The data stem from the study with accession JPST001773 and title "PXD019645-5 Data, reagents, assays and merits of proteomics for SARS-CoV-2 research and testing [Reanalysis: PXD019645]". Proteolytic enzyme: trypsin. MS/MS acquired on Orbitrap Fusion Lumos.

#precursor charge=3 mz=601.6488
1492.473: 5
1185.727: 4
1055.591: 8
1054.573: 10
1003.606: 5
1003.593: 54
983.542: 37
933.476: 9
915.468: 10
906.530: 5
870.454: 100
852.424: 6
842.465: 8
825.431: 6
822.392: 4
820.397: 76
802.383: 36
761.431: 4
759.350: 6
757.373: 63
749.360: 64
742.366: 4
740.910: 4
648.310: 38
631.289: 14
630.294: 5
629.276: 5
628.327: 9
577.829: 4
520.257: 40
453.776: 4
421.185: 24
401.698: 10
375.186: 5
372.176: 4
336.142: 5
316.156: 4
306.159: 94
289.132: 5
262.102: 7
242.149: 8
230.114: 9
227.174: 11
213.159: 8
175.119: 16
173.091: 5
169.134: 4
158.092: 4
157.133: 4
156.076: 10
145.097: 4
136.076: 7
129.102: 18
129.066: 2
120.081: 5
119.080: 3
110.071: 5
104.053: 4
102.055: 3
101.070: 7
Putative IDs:
- KLQEEELLATQVDMR	50%
- KLQEEEILATQVDMR	50%
Observed mass: 1801.925 Da
Fragment annotation for the leading candidate:
870.45	b7+
306.16	y2+
820.40	y7+
749.36	y6+
757.37	b6+
520.26	y4+
648.31	y5+
983.54	b8+
802.38	y7-H2O+
421.19	y3+
175.12	y1+
631.29	y5-NH3+
227.17	int(LL)
915.47	y8-H2O+
1054.57	b9+
401.70	y7-H2O++
628.33	b5+
230.11	int(TQ)
933.48	y8+
842.47	a7+
242.15	int(LQ)
101.07	imm(Q)
375.19	y6++
173.09	int(AT)
630.29	y5-H2O+
289.13	y2-NH3+
372.18	int(EEL)
145.10	int(AT-CO)
104.05	imm(M)
158.09	y1-NH3+
102.06	imm(E)